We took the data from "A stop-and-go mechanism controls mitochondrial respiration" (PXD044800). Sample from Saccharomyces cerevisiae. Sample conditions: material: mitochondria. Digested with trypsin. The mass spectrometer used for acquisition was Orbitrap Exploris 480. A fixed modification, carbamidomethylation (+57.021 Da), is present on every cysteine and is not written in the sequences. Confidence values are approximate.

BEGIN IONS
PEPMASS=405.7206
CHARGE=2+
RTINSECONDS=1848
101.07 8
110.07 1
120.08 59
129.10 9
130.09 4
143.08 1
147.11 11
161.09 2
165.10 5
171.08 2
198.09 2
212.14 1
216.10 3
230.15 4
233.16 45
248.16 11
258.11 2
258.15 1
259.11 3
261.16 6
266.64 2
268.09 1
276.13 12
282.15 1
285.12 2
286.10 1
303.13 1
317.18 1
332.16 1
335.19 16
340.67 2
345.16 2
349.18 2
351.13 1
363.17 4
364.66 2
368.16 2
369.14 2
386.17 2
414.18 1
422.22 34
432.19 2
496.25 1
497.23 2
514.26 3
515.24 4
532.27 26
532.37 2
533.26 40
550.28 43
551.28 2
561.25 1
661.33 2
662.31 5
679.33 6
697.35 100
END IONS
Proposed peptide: IFQSSTK
Assignment confidence: 99%
Elemental formula: C36H59N9O12
Monoisotopic mass: 809.4283 Da
Precursor error: -2.1 ppm
Protein's organism: Saccharomyces cerevisiae
Neutral mass: 809.427 Da
Peak identities: y_6 at 697.35; immonium F at 120.08; a_2 at 233.16; y_5 at 550.28; y_5-NH3 at 533.26; y_4 at 422.22; y_5-H2O at 532.27; y_3 at 335.19; internal FQ at 276.13; y_1 at 147.11; y_2 at 248.16; y_1-H2O at 129.10; immonium Q at 101.07; b_2 at 261.16; y_1-NH3 at 130.09; y_2-H2O at 230.15; internal FQS at 363.17; internal QS at 216.10; internal QS-H2O at 198.09; y_6++ at 349.18; internal QSS-H2O at 285.12; y_6-NH3++ at 340.67; y_5-H2O++ at 266.64; internal FQS-H2O at 345.16; internal QSS at 303.13; y_3-H2O at 317.18